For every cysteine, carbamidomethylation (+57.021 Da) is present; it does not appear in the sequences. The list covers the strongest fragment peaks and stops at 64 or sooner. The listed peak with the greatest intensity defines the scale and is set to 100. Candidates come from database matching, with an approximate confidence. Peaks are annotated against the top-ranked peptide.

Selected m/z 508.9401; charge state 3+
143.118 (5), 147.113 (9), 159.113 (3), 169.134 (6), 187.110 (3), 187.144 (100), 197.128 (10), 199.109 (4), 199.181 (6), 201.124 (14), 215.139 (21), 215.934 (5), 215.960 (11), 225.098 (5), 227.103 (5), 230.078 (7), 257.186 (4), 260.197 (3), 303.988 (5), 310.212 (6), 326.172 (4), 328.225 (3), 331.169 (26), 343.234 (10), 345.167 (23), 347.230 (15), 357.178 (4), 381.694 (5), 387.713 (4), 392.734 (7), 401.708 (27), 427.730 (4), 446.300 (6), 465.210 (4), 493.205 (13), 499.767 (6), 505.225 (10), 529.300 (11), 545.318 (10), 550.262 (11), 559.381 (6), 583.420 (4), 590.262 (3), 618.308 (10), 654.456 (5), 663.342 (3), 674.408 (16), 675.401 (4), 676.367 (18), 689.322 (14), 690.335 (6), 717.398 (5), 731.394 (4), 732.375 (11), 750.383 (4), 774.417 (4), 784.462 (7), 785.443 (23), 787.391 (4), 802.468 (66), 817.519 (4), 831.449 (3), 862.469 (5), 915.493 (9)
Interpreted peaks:
147.113  y1
343.234  y3
529.300  y5
676.367  y6
862.469  y8
225.098  b2
550.262  b5
663.342  b6
750.383  b7
732.375  b7-H2O
Ranked matches:
1. SHPEVISVFGEPVK, 90%
Theoretical neutral mass: 1523.7984 Da
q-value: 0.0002
Source protein: Mitochondrial import inner membrane translocase subunit Tim21 (TIMM21, Q3SZV6)
Order taken from the database: S1-H2, P3-V5, G10-E11, P12-V13
Apparently also in the isolation window: TIQDLVSLK, 2+, precursor 508.80. Ions: b2 215.139, y2 260.197, y3 347.230, y4 446.300, y5 559.381, y6 674.408, y7 802.468

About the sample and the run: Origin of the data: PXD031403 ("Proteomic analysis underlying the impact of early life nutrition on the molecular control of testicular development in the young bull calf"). Sample species: Bos taurus. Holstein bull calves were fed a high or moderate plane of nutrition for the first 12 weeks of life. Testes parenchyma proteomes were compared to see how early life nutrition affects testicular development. The sample: material: testes parenchyma. Proteolytic enzyme: trypsin. Instrument: Q Exactive (fragmentation by HCD).